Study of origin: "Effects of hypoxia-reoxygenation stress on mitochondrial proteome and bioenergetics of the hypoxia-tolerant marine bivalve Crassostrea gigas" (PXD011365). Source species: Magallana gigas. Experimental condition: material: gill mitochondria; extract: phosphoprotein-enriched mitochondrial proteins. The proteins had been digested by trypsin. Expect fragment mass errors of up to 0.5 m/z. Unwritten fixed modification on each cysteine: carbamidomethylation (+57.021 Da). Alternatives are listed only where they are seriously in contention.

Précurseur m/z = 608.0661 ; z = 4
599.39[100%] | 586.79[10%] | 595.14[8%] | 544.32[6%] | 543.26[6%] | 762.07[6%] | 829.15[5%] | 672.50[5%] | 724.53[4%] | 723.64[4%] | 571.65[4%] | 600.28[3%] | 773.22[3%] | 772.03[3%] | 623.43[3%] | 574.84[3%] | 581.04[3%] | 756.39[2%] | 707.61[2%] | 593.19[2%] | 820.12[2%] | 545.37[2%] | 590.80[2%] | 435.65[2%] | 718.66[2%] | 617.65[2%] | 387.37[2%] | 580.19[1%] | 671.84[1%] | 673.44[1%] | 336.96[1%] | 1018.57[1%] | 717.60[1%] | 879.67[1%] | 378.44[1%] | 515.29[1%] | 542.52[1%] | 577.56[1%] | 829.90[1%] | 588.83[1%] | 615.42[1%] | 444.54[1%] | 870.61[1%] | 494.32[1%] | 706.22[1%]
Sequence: ELHDLAGQHEVIAENTQGQVIK (probable)
Formula: C104H169N31O36; Share of listed intensity explained: 13%; Backbone bonds with an ion: 4 of 21; Source protein: Formin-binding protein 1-like protein (A0A8W8KZG0); Residues: 78-99; Organism: Magallana gigas; Neutral mass: 2428.235 Da; Stretches of unproven order: E1-A13, Q17-K22
Fragment matches: 586.79 -> b16 3+, 672.50 -> y6, 673.44 -> y6 13C, 707.61 -> b13 2+, 756.39 -> y7-NH3, 772.03 -> b14 2+, 829.15 -> b15 2+